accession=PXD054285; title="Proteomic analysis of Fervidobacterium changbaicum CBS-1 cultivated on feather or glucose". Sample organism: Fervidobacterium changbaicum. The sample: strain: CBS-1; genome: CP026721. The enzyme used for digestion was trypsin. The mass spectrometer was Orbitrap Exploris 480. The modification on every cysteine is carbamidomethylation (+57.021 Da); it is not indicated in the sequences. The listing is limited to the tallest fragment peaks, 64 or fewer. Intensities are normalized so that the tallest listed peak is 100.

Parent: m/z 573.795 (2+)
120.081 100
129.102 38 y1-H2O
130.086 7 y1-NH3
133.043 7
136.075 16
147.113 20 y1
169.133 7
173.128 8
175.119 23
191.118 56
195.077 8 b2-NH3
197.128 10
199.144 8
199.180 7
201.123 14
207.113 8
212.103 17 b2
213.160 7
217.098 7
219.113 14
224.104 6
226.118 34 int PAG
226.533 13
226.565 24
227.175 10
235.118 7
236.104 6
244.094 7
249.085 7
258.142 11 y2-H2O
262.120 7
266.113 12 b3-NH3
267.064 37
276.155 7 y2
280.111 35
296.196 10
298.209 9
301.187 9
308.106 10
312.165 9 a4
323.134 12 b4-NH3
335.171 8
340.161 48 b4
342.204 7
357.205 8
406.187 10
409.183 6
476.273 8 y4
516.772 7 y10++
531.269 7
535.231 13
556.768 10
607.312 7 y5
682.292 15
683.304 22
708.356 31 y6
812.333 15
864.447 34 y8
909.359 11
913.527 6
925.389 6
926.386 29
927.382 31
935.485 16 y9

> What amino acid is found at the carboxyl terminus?
Lysine, written K.

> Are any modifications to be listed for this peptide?
None.

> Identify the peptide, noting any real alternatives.
NPAGVTMSLEK [99%]